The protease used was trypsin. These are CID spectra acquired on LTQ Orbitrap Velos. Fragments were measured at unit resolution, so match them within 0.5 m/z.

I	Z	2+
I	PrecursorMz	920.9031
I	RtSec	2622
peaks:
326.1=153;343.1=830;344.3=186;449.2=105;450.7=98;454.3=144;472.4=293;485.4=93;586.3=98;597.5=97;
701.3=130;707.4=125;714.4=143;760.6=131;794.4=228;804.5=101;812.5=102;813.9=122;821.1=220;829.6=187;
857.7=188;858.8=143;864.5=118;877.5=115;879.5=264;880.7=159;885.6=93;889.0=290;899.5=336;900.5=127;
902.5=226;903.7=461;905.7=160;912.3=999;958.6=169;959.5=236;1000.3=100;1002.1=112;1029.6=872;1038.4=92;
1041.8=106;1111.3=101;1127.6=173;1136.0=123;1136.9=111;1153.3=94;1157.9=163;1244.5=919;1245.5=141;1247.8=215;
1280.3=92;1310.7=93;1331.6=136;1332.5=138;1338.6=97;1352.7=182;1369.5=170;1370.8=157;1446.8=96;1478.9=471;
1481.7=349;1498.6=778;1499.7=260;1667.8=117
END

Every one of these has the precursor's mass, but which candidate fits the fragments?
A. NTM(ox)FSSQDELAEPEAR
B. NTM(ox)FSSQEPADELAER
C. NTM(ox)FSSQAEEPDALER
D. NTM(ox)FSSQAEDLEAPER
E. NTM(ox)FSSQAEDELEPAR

Answer E: NTM(ox)FSSQAEDELEPAR. How many b and y ions does each candidate match? 9 for A, 10 for B, 9 for C, 13 for D and 15 for E.

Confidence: very strong
What each peak is: {"y3": 343.1, "y4-18": 454.3, "y4": 472.4, "b5": 597.5, "y6": 714.4, "b7-18": 794.4, "b7": 812.5, "y7": 829.6, "p-18(2+)": 912.3, "y8": 958.6, "y9": 1029.6, "b10": 1127.6, "y10": 1157.9, "y11": 1244.5, "y11 isotope": 1245.5, "y12": 1331.6, "y12 isotope": 1332.5, "b12-17": 1352.7, "b12": 1369.5, "y13": 1478.9, "b13-17": 1481.7, "b13": 1498.6, "b13 isotope": 1499.7}